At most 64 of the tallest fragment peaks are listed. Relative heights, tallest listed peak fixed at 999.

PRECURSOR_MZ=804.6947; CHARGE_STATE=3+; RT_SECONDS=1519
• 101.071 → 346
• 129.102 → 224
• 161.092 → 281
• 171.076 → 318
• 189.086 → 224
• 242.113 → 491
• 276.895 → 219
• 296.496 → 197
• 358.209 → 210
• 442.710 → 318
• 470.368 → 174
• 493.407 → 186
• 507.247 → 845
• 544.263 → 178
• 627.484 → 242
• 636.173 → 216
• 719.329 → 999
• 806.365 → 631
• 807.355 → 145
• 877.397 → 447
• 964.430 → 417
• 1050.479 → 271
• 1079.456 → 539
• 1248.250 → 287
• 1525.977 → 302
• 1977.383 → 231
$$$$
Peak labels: y7 719.329, y5 507.247, y8 806.365, y11 1079.456, b3-H2O 242.113, y9 877.397, y10 964.430, immonium Q 101.071, b2-H2O 171.076, a2 161.092, b2 189.086, int KGTA 358.209
Best match: TSAATDKGTAEQTADSASPDSSASR 0.90
Modifications: none
Theoretical neutral mass: 2411.0684 Da
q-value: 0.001
Protein match: Uncharacterized protein (HMPREF9195_02007, A0AA87NQ10)
Residues: 135-159
Precursor neutral mass: 2411.062 Da
Order not shown by the fragments: T1-S2, A3-A14, P19-D20, S21-R25

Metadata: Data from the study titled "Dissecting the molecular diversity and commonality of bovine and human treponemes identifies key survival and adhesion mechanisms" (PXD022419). Experimental condition: material: cell pellet. Proteins were digested with trypsin. Instrument for these spectra: Q Exactive.